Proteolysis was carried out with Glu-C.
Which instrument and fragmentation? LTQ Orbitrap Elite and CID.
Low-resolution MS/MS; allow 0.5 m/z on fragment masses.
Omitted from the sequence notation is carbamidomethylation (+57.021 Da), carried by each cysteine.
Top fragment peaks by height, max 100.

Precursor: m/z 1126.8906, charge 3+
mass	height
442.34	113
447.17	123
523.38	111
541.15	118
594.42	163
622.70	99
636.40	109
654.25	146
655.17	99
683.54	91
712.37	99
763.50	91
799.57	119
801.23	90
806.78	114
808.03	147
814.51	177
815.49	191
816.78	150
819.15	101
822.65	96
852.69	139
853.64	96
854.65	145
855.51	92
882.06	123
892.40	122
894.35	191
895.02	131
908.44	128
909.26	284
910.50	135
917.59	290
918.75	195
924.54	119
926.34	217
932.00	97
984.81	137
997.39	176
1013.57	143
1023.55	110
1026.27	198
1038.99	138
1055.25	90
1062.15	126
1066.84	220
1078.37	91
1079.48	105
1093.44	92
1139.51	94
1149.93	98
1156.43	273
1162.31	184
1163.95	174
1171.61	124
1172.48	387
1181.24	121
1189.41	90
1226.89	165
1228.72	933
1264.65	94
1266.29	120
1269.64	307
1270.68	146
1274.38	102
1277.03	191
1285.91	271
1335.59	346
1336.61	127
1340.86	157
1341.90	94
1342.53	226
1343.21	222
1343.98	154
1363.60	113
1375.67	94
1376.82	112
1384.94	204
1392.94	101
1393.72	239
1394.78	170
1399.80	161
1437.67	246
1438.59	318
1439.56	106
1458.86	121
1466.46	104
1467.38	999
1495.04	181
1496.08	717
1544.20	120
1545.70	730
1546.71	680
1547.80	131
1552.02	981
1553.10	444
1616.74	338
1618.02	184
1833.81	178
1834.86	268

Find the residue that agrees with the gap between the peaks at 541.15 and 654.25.
The gap amounts to 113.10; the matching residue is leucine or isoleucine (L/I) at residue mass 113.08.

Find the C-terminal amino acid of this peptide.
The residue is glutamate (E).

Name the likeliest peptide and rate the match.
PSEKVISNASCTTNCLAPLAKVINDTFGIEE [almost certain, 99%]

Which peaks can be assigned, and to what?
447.17 [y4], 1264.65 [y11], 1335.59 [y12], 1545.70 [y14], 1616.74 [y15], 1226.89 [y22++], 541.15 [b5], 654.25 [b6], 926.34 [b9], 1274.38 [b12], 1375.67 [b13], 882.06 [b16++], 1833.81 [b17], 917.59 [b17++], 1171.61 [b22++], 1342.53 [b25++], 1552.02 [b29++], 1156.43 [b11-NH3], 908.44 [b9-H2O or b17-H2O++], 1013.57 [b10 or b19-H2O++], 1336.61 [y12 M+1], 1546.71 [y14 M+1]